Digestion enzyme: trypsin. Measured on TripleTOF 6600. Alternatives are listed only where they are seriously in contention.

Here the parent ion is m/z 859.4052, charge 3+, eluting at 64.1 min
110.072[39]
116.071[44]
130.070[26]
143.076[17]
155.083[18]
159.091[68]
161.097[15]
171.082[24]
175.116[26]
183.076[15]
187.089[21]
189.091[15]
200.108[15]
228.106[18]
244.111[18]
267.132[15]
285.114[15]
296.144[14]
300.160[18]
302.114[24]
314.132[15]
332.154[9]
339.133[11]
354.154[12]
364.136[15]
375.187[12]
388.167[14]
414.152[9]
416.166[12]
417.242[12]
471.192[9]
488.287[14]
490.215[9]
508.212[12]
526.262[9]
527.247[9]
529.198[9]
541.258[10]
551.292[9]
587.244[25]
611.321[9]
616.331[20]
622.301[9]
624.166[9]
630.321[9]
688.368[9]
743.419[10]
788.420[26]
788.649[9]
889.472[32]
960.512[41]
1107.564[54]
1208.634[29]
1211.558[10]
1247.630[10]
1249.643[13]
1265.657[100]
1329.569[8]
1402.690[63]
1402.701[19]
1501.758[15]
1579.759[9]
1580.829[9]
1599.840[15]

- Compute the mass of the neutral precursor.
  In daltons, 2575.194, from (m/z − 1.00728) × 3.

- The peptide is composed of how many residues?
  25 residues.

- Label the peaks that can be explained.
  y1 +R (175.116), y3 +LE (417.242), y4 +A (488.287), y5 +Q (616.331), y7 +TA (788.420), y8 +T (889.472), y9 +A (960.512), y10 +F (1107.564), y11 +T (1208.634), y12 +G (1265.657), y13 +H (1402.701), y14 +V (1501.758), y5-17^2+ (300.160), y12-18 (1247.630), y15-18 (1580.829), b4-18 (285.114), b5-18 (471.192), WD internal (302.114), imm. H (110.072), imm. W (159.091)

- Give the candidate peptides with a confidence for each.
  STGGWDESGTPVHGTFATTAQALER
Reliability: secure

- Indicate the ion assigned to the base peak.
  Assignment for m/z 1265.657: y12, i.e. the last 12 residues (GTFATTAQALER), charge 1+.